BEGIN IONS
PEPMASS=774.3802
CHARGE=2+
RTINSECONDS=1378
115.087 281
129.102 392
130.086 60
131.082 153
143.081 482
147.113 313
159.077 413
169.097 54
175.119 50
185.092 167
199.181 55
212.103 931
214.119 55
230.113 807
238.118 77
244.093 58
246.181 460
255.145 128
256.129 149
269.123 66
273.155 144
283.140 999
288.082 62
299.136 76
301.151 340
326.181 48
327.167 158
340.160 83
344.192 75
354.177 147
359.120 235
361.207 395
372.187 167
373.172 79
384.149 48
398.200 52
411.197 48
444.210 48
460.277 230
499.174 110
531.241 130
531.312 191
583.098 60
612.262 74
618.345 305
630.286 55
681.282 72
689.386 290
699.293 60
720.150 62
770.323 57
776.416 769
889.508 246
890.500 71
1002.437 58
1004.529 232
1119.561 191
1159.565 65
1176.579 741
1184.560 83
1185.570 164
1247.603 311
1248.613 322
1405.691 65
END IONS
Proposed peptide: AASAAGDDLSASAVDVK
Est. probability: 99%
PTMs: none
Chemical formula: C63H106N18O27
Theoretical neutral mass: 1546.7475 Da
Mass error: -1.1 ppm
Intensity explained: 82%
Bond coverage: 15 of 16
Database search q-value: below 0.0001
Fragment ions: 147.11 y1+, 246.18 y2+, 361.21 y3+, 460.28 y4+, 531.31 y5+, 618.35 y6+, 689.39 y7+, 776.42 y8+, 889.51 y9+, 1004.53 y10+, 1119.56 y11+, 1176.58 y12+, 1247.60 y13+, 1405.69 y15+, 143.08 b2+, 230.11 b3+, 301.15 b4+, 372.19 b5+, 129.10 y1-H2O+, 130.09 y1-NH3+, 1159.57 y12-NH3+, 212.10 b3-H2O+, 283.14 b4-H2O+, 354.18 b5-H2O+, 411.20 b6-H2O+, 115.09 a2+, 273.16 a4+, 344.19 a5+, 131.08 int. AS-CO, 159.08 int. AS, 244.09 int. AGD, 288.08 int. GDD, 359.12 int. AGDD, 373.17 int. SAVD, 1248.61 y13+ isotope

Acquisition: Digestion protease: trypsin. What were the spectra measured on? Q Exactive.